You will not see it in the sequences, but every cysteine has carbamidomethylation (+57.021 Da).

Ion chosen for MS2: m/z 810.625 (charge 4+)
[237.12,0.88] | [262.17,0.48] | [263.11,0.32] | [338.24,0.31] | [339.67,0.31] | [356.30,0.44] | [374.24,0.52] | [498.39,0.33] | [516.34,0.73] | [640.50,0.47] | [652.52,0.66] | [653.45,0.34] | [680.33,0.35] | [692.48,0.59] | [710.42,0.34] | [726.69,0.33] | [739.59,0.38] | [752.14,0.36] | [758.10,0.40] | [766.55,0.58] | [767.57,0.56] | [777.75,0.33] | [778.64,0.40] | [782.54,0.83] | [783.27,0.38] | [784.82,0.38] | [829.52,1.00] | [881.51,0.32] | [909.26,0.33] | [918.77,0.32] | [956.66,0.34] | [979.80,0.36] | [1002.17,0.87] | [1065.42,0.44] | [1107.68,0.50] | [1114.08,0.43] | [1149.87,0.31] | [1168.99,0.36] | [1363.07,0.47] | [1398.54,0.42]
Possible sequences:
1. VHHAAPLSEAPHDDAHGNFQYDHEAFLGR as its M+1 isotope, 0.65
2. VHHAAPLSEAPHDDAHGN(+0.98)FQYDHEAFLGR, 0.15
3. VHHAAPLSEAPHDDAHGNFQ(+0.98)YDHEAFLGR, 0.10
Explained peaks (top candidate): 829.52 y7, 237.12 b2, 516.34 b5, 692.48 y6, 374.24 b3, 1107.68 y9, 356.30 b3-H2O, 1065.42 y18^2, 739.59 b14^2, 710.42 y18^3, 881.51 y15^2

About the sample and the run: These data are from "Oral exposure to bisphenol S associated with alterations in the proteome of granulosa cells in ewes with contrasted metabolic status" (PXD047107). Source organism: Ovis aries. Recorded for this sample: strain: Ile-de-France; material: granulosa cells from preovulatory follicles; fraction: gel band 3. Digestion of the proteins employed trypsin. Mass spectrometer used: LTQ Orbitrap Velos. MS2 resolution: low (0.5 m/z tolerance).